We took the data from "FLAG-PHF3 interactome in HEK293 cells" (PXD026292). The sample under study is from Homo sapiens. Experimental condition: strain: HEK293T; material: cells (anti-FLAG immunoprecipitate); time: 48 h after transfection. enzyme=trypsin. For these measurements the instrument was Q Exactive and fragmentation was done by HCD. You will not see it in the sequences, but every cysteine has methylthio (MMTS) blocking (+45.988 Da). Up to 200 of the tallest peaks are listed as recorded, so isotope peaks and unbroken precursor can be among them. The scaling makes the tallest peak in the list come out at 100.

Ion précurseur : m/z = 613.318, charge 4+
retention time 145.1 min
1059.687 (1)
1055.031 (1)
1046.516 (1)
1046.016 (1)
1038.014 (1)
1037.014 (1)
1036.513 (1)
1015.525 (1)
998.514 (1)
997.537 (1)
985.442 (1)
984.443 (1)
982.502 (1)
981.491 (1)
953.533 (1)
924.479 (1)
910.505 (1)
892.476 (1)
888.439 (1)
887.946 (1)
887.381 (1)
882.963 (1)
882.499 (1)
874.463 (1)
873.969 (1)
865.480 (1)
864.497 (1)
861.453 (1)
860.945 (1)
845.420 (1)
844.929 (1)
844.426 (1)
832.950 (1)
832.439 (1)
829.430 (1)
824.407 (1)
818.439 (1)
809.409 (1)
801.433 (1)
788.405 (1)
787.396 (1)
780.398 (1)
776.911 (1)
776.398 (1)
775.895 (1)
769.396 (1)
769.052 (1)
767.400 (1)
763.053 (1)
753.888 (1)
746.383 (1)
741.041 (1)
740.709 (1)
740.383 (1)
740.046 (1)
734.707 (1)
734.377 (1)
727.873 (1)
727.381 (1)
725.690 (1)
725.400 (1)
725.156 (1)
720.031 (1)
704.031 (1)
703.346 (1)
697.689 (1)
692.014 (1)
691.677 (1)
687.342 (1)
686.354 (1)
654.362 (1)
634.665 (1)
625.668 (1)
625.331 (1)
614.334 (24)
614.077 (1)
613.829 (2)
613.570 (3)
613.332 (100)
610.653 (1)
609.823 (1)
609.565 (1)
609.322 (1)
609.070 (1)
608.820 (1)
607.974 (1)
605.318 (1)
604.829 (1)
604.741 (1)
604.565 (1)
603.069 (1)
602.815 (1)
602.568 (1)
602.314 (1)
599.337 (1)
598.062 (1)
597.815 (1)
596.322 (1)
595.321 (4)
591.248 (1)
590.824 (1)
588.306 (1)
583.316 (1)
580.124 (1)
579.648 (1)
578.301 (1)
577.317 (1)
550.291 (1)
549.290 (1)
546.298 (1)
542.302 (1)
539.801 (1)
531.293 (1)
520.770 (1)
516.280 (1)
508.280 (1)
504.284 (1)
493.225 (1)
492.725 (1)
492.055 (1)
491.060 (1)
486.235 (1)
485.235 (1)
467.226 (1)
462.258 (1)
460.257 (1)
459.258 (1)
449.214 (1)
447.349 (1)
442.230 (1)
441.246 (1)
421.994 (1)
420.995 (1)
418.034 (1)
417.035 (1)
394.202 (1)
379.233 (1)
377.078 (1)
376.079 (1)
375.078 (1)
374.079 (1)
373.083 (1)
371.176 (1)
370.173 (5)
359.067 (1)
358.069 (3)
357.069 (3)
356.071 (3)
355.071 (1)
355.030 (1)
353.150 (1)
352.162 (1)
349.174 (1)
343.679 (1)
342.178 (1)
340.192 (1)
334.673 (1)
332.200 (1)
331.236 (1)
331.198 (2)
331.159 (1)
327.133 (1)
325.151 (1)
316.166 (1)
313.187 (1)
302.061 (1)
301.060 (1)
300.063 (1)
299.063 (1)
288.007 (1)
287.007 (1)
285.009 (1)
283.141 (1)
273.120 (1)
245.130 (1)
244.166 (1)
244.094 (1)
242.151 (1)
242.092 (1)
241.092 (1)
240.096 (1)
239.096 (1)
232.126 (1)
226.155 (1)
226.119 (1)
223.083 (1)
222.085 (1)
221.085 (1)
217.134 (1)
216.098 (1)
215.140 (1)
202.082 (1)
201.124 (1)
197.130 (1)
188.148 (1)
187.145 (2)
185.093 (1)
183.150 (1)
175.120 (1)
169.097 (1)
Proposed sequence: no reliable match